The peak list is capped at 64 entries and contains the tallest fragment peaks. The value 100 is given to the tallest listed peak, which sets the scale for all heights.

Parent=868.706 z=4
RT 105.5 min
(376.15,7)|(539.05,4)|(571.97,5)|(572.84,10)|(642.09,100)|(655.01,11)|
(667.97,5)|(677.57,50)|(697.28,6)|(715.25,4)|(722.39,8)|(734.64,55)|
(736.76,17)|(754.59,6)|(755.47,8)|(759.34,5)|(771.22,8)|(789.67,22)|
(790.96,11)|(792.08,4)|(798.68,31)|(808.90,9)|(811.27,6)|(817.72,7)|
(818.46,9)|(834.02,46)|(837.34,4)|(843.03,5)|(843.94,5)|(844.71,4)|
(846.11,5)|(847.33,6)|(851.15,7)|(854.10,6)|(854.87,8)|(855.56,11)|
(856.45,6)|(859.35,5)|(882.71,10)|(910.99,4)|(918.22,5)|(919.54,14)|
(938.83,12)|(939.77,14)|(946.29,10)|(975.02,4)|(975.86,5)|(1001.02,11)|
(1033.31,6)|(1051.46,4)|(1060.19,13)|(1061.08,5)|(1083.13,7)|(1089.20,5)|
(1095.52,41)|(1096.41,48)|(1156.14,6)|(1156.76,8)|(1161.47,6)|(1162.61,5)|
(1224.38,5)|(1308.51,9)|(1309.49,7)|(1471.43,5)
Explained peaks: 376.15 = y1 +K[TMT6plex], 642.09 = y9++, 677.57 = y10++ +A, 734.64 = y11++ +N, 798.68 = y12++ +Q, 854.87 = y13++ +I, 919.54 = y14++ +E, 1001.02 = y15++ +Y, 1156.14 = y17++ +FY, 771.22 = y17+++, 655.01 = b10++, 882.71 = b13++ +YYE, 938.83 = b14++ +I, 1060.19 = b16++ +QN, 1095.52 = b17++ +A, 1308.51 = b21++ or b10
Proposed peptide: [TMT6plex]-LGLALN[Deamidated]YSVFYYEIQNAPEQAC[Carbamidomethyl]HLAK[TMT6plex], probability 70%
Observed mass: 3470.795 Da

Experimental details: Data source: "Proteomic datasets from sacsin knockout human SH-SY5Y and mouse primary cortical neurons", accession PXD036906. Organism(s): Mus musculus. The protease here was trypsin. For these spectra the fragmentation method was CID. Fragment tolerance: 0.5 m/z.